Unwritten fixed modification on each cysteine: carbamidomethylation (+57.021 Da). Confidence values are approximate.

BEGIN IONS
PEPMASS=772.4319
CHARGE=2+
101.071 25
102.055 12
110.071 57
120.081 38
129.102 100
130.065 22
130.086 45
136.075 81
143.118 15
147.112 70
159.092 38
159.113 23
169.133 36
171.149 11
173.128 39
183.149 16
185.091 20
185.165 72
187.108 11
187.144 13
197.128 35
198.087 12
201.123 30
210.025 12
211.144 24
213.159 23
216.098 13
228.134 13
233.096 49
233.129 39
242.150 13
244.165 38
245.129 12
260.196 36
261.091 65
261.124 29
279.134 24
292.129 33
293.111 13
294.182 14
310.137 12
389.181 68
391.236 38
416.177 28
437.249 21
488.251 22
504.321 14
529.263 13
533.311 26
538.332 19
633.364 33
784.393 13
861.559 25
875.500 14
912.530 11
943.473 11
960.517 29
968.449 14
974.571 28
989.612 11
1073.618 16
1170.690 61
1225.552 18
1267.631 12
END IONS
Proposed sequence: EMLPVVNKPLIQY (secure, 99%)
Molecular formula: C72H118N16O19S
Monoisotopic mass: 1542.8480 Da
Bonds covered: 7 of 12
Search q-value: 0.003
Order not shown by the fragments: E1-M2, N7-K8, P9-I11, Q12-Y13
Peak identities: y2 (310.137); y5 (633.364); y7 (875.500); y8 (974.571); y9 (1073.618); y10 (1170.690); b2 (261.091); y2-H2O (292.129); y2-NH3 (293.111); a1 (102.055); a2 (233.096); PVVNK internal (538.332); imm. Q (101.071); imm. Y (136.075)

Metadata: Proteins were proteolysed with trypsin. Multiply charged fragments may be listed at their singly charged m/z, since the data were charge-deconvoluted.